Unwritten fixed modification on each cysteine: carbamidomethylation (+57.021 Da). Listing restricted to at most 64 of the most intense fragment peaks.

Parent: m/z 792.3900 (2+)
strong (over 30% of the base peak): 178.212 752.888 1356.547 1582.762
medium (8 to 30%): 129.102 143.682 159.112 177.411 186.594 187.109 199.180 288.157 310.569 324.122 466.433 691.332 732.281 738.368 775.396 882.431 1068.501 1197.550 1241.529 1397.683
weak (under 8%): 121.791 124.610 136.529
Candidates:
* SVTVEWYERGETK | good
Elemental formula: C70H106N18O24
Explained intensity: 23%
Cleavages seen: 5 of 12
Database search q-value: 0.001
Observed mass: 1582.765 Da
Fragment ions:
129.102	y1-H2O
159.112	a2
187.109	b2
288.157	b3
882.431	y7
1068.501	y8
1197.550	y9
1397.683	y11

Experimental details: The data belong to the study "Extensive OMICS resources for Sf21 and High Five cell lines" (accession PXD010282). Species in the dataset: Spodoptera frugiperda and Trichoplusia ni. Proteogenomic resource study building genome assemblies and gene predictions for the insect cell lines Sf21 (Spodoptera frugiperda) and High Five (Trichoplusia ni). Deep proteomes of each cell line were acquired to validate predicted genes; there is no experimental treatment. Sample details: strain: High Five; material: cells; extract: tryptic peptides, high pH reversed-phase prefractionated; method: MaxQuant Andromeda peak list, HCD FTMS. The protease used was trypsin. These are deconvoluted peaks, so an ion of higher charge, the precursor included, can appear at its 1+ m/z.